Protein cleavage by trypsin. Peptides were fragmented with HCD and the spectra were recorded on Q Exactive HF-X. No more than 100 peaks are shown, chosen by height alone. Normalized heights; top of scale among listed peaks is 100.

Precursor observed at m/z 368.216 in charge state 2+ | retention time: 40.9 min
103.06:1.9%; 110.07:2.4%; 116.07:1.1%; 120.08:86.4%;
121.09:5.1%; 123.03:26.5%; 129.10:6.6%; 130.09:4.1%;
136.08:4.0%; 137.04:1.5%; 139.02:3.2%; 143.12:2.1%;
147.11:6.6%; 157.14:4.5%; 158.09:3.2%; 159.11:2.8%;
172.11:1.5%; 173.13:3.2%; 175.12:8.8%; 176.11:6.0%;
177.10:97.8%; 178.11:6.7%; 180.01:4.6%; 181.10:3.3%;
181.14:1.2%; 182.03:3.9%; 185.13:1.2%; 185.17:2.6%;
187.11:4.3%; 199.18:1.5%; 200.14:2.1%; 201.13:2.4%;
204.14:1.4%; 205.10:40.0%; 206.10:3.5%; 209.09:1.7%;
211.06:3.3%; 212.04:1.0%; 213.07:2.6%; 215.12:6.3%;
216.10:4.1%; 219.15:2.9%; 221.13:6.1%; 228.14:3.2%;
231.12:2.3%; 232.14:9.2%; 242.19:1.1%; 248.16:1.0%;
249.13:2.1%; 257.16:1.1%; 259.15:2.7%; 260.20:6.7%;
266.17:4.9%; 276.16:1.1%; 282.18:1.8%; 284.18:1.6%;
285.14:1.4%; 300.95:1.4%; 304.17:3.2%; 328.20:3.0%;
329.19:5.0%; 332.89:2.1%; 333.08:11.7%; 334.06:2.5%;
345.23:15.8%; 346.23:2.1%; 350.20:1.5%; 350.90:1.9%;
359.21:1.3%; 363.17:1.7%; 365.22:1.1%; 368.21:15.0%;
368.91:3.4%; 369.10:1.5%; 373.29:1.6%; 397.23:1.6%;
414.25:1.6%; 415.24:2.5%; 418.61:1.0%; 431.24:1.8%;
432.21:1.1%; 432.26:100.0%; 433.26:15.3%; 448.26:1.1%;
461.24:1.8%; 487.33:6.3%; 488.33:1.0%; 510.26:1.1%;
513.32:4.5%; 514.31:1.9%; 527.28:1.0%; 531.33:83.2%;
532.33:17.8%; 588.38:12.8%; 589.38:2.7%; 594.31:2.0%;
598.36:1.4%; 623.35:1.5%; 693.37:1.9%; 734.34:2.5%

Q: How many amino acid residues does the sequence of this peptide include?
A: Number of residues: 7.

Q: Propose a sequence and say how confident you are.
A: GFVSLGR (95%)

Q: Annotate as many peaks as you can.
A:
432.26	y4
177.10	a2
120.08	imm(F)
531.33	y5
205.10	b2
532.33	y5 isotope
345.23	y3
433.26	y4 isotope
232.14	y2
175.12	y1
178.11	a2 isotope
215.12	y2-NH3
121.09	imm(F) isotope
266.17	y5(2+)
513.32	y5-H2O
187.11	internal VS
206.10	b2 isotope
158.09	y1-NH3
173.13	internal SL-CO
304.17	b3
328.20	y3-NH3
159.11	internal VS-CO
415.24	y4-NH3
201.13	internal SL
346.23	y3 isotope
514.31	y5-NH3
414.25	y4-H2O
359.21	p-H2O(2+)
257.16	y5-H2O(2+)

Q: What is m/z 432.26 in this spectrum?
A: mz=432.26; ion=y4; description=the last 4 residues (SLGR), charge 1+

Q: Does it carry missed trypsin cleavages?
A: None were missed.

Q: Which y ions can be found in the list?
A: y1, y2, y3, y4 and y5.

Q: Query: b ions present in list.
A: b2 and b3.